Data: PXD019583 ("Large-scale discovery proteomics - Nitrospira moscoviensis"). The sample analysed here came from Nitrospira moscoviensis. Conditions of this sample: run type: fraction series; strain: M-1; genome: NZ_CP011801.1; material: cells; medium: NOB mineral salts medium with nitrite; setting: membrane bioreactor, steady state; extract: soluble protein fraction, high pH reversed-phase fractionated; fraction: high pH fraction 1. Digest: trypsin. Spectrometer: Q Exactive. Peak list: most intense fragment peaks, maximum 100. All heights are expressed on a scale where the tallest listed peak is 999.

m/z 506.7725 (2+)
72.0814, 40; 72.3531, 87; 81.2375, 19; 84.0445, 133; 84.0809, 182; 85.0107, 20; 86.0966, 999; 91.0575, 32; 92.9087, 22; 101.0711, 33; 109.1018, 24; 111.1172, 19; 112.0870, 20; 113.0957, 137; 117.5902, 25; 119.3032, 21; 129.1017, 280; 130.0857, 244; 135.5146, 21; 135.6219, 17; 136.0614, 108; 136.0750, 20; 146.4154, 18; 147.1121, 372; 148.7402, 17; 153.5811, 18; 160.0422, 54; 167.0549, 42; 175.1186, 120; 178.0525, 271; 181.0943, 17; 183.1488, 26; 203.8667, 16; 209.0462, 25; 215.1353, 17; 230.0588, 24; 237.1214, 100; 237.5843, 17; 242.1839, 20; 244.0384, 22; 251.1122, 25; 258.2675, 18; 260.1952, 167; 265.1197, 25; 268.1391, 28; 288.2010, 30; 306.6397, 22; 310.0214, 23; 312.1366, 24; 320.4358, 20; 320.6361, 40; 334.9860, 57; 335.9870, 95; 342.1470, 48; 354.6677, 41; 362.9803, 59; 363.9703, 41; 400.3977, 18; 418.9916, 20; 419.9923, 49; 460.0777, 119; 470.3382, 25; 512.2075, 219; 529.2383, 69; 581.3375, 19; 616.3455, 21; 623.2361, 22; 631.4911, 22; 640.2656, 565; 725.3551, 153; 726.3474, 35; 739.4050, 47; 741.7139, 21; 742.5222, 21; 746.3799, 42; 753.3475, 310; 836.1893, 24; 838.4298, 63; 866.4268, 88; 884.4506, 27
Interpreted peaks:
  84.0445 a1
  84.0809 imm. K-NH3
  86.0966 imm. L/I
  101.0711 imm. Q
  112.0870 imm. R-NH3
  129.1017 y1-H2O
  130.0857 y1-NH3
  147.1121 y1
  242.1839 y2-H2O
  251.1122 b2-NH3
  260.1952 y2
  268.1391 b2
  320.6361 b5++
  512.2075 b4
  623.2361 b5-NH3
  640.2656 b5
  725.3551 a6
  753.3475 b6
  866.4268 b7
Putative peptide: [-17.0265]-QREDQILK
Confidence: good
Modifications: cyclisation to pyroglutamate on the N-terminus
Formula: C43H73N13O15
Bonds covered: 5 of 7
Residues the ladder does not order: Q1-R2, E3-D4